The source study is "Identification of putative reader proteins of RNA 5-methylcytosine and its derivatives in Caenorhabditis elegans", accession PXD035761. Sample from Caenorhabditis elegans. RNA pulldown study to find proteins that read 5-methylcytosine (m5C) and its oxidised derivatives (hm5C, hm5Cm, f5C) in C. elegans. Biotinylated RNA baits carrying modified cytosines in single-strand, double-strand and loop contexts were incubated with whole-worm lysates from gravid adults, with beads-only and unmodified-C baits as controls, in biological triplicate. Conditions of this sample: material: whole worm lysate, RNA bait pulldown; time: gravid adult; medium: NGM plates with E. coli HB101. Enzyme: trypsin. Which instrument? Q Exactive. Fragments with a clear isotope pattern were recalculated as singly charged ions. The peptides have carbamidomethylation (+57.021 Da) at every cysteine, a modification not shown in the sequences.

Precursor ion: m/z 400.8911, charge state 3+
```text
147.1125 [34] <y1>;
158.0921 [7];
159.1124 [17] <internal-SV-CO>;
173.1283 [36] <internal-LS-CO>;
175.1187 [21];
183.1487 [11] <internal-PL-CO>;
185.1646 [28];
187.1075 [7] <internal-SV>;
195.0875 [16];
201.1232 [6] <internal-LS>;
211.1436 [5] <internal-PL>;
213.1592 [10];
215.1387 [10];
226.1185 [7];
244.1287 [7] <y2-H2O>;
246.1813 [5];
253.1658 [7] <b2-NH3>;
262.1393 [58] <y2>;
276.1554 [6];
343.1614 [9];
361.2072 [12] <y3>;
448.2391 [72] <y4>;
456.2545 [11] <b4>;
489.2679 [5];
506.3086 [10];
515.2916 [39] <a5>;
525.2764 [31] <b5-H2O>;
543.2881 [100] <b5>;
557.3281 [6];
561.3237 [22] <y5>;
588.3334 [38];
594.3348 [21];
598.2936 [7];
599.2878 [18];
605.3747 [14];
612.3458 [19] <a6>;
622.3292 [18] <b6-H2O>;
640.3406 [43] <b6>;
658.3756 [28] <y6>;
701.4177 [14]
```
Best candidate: LREGSPLSVDK
Posterior probability: 99%
Mods: none
Theoretical neutral mass: 1199.6510 Da
Precursor error: +0.4 ppm
Explained intensity: 70%
Backbone bonds with an ion: 7 of 10
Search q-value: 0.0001
Protein: Prion-like-(Q/N-rich)-domain-bearing protein (pqn-15, P91094)
Protein positions: 2004-2014
Observed mass: 1199.651 Da
Residues whose order the peaks leave open: L1-G4